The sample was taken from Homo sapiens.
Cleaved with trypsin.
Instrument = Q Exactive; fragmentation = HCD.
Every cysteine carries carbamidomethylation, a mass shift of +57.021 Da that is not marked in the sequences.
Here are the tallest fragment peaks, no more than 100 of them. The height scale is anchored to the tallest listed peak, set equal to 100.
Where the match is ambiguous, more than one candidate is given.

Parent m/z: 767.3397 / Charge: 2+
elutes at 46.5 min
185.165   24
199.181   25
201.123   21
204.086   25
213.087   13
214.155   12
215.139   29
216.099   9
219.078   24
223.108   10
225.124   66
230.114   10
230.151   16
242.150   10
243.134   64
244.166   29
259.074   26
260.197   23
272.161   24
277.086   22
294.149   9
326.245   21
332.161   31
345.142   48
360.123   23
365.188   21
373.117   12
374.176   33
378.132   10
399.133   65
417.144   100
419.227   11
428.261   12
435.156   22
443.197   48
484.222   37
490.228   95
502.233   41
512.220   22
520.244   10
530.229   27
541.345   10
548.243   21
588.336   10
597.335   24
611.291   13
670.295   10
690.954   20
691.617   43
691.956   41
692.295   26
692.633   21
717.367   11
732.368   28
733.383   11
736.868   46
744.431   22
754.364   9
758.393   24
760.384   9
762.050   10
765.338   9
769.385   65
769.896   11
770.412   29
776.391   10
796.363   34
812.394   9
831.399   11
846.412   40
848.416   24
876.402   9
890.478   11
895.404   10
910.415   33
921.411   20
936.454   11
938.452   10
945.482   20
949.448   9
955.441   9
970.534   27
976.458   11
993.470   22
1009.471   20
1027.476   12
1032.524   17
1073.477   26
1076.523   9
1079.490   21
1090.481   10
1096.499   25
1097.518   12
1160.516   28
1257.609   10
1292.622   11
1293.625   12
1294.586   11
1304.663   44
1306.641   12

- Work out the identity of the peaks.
  y_2 +M(ox)K at 294.149 | y_3 +A at 365.188 | y_4 +M(ox) at 512.220 | y_5 +V at 611.291 | y_9 at 910.415 | y_10 +Y at 1073.477 | y_11 +S at 1160.516 | b_2 +(ac)-SI at 243.134 | b_3 +M at 374.176 | y_2-CH4SO at 230.151 | y_8-CH4SO at 732.368 | y_9-CH4SO at 846.412 | b_2-H2O at 225.124 | b_4-H2O at 443.197 | a_2 at 215.139

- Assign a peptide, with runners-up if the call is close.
  (ac)-SIMSYNGGAVM(ox)AM(ox)K [0.99]

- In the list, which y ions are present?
  y2, y3, y4, y5, y9, y10 and y11.